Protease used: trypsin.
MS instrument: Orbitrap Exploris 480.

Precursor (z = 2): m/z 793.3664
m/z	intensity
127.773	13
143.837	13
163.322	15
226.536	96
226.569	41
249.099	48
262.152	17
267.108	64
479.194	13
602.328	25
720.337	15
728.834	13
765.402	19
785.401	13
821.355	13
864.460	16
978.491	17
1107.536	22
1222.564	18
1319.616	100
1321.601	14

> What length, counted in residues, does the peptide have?
The peptide is 14 residues long.

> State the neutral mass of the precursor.
(m/z − 1.00728) × 2 = 1584.718 Da.

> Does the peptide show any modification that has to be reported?
Yes, the peptide is modified: acetylation on the N-terminus.

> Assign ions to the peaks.
- y6, 602.328
- y7, 765.402
- y8, 864.460
- y9, 978.491
- y10, 1107.536
- y11, 1222.564
- y12, 1319.616
- y13^2, 728.834
- b2, 267.108
- b4, 479.194
- b7, 821.355
- y13-17^2, 720.337
- b2-18, 249.099

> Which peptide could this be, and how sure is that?
[Acetyl]-SHPDENVYPTATGR (prob. 99%)

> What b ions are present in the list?
b2, b4 and b7.